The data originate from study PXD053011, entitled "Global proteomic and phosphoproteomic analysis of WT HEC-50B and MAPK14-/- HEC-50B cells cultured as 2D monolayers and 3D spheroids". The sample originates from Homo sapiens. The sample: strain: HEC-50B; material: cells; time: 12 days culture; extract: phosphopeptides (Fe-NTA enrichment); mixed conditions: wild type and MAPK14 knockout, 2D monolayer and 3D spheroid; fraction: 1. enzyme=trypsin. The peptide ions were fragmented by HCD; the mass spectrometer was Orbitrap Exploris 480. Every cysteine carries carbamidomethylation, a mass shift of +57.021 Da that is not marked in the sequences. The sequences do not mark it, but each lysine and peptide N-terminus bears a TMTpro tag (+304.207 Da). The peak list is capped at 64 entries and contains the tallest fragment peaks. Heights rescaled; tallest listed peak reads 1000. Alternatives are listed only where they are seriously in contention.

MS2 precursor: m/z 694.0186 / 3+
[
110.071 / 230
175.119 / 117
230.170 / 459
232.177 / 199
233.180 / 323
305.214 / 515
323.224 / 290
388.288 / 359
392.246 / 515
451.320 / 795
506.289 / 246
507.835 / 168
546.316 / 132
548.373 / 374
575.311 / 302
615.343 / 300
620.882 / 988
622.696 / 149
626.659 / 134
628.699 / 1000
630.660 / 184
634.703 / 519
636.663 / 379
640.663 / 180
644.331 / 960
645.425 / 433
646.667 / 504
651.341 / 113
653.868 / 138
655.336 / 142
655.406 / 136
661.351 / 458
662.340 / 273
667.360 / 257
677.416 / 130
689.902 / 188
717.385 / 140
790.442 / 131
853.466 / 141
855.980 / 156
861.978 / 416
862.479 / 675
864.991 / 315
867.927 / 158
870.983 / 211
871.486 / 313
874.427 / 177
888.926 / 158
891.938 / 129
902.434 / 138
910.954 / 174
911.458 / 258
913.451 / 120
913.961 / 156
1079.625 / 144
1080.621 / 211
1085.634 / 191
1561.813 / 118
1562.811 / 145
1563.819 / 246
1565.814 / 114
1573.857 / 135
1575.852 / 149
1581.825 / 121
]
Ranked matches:
1. SNS[Phospho]S[Phospho]PEMKK (almost certain)
Mods: phosphorylation on S3 and phosphorylation on S4
Formula: C64[13C]21H147N15[15N]6O31P2S
Mass error: +2.2 ppm
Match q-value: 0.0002
Protein match: Serine/arginine repetitive matrix protein 2 (SRRM2, Q9UQ35)
Location: 743-751
Neutral mass: 2079.034 Da
Annotation: 620.88 = y5++; 451.32 = y1+; 305.21 = cleaved tag; 392.25 = b1+; 661.35 = precursor-H3PO4+++; 575.31 = b3-H3PO4+; 506.29 = b2+; 507.84 = y3++